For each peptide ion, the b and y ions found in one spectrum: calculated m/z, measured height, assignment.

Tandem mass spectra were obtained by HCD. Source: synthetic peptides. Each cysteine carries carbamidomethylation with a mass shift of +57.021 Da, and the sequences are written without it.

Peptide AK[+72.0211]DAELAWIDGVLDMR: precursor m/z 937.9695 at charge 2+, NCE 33
(175.119; 23) <y1>
(272.160; 24) <b2>
(306.159; 100) <y2>
(387.187; 46) <b3>
(421.186; 10) <y3>
(458.225; 13) <b4>
(534.270; 8) <y4>
(587.267; 5) <b5>
(690.360; 72) <y6>
(700.351; 9) <b6>
(805.387; 27) <y7>
(918.471; 36) <y8>
(1104.551; 65) <y9>
(1175.588; 56) <y10>
(1288.672; 35) <y11>
(1417.714; 9) <y12>
(1488.752; 10) <y13>
(1603.778; 16) <y14>

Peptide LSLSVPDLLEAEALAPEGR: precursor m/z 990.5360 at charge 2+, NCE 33
(175.119; 10) <y1>
(201.123; 31) <b2>
(232.140; 9) <y2>
(314.207; 3) <b3>
(401.239; 6) <b4>
(458.236; 18) <y4>
(500.308; 2) <b5>
(529.273; 11) <y5>
(642.357; 5) <y6>
(713.394; 11) <y7>
(842.437; 8) <y8>
(913.474; 14) <y9>
(1042.516; 15) <y10>
(1155.600; 11) <y11>
(1268.684; 11) <y12>
(1383.711; 3) <y13>
(1480.764; 100) <y14>
(1579.833; 3) <y15>
(1666.865; 3) <y16>

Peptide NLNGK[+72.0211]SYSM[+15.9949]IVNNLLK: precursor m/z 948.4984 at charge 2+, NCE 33
(147.113; 44) <y1>
(228.134; 100) <b2>
(260.197; 38) <y2>
(342.177; 48) <b3>
(373.281; 11) <y3>
(399.199; 37) <b4>
(487.324; 35) <y4>
(599.315; 12) <b5>
(601.367; 68) <y5>
(700.435; 66) <y6>
(813.519; 29) <y7>
(960.555; 15) <y8>
(1047.587; 57) <y9>
(1083.478; 13) <b9>
(1210.650; 47) <y10>
(1297.682; 73) <y11>
(1554.820; 23) <y13>
(1668.863; 9) <y14>

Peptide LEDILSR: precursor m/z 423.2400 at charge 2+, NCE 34
(175.119; 35) <y1>
(243.134; 16) <b2>
(262.151; 13) <y2>
(358.161; 14) <b3>
(375.235; 21) <y3>
(488.319; 48) <y4>
(603.346; 100) <y5>
(732.389; 51) <y6>